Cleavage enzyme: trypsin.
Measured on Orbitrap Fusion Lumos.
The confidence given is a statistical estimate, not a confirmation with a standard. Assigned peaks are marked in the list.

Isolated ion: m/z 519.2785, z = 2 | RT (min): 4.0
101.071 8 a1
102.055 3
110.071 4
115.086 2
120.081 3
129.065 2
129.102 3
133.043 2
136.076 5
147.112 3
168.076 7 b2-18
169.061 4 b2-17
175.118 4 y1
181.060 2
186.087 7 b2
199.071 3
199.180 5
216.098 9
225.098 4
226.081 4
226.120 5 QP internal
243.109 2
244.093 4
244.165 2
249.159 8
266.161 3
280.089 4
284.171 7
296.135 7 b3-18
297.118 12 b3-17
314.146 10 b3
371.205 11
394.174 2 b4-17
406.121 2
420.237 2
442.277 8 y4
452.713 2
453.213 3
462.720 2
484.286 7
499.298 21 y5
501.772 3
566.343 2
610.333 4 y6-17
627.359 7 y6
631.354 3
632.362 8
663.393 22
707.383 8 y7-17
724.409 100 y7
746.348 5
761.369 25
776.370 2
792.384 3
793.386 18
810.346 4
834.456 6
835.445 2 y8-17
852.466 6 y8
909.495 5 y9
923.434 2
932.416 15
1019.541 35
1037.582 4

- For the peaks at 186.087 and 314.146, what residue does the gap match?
  That is a gap of 128.059, so it matches glutamine (Q) (residue mass 128.059).

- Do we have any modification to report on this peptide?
  No, none to report.

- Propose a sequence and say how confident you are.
  QGQPQGPGLR 99%

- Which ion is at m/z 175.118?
  The peak at m/z 175.118 is assigned to y1, which represents the last residue (R), charge 1+.

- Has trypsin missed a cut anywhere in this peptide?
  Missed sites: 0.